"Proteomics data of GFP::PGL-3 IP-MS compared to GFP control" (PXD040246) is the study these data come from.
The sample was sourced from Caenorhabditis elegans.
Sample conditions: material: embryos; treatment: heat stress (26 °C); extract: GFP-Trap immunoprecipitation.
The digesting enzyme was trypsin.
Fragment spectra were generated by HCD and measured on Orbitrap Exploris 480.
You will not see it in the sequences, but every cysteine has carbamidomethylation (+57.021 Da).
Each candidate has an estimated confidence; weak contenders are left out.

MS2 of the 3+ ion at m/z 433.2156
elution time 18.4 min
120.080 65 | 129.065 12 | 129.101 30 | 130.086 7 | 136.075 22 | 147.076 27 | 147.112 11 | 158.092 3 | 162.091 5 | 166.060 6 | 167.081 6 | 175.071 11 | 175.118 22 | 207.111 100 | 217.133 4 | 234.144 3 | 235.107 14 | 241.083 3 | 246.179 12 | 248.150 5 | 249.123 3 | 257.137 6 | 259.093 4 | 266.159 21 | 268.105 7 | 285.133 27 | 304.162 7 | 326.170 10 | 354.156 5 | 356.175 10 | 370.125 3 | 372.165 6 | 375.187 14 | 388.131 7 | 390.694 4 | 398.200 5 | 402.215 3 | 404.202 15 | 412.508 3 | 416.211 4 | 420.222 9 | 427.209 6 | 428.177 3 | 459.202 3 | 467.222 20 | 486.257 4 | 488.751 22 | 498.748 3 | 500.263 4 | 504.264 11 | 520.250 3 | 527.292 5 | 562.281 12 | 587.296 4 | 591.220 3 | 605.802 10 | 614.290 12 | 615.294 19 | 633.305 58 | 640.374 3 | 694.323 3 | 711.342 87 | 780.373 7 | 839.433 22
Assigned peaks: F immonium = 120.080, Y immonium = 136.075, a2+ = 147.076, y1-NH3+ = 158.092, b2+ = 175.071, y1+ = 175.118, internal-SF-CO = 207.111, internal-SF = 235.107, internal-FH-CO = 257.137, internal-HK = 266.159, internal-FH = 285.133, y2+ = 304.162, y7+++ = 326.170, internal-SFH-H2O = 354.156, y5++ = 356.175, internal-SFH = 372.165, y9+++ = 404.202, b7++ = 416.211, y6++ = 420.222, parent-H2O+++ = 427.209, y3+ = 467.222, y7++ = 488.751, internal-SFHK = 500.263, y8++ = 562.281, b5+ = 587.296, y9++ = 605.802, y4+ = 614.290, y5+ = 711.342, y6+ = 839.433
Sequence: SSFHKPFYER (0.99)
Modifications: none; Theoretical neutral mass: 1296.6251 Da; Error: -0.1 ppm; Bonds covered: 9 of 9; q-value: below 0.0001; Neutral mass: 1296.625 Da; Stretches of unproven order: none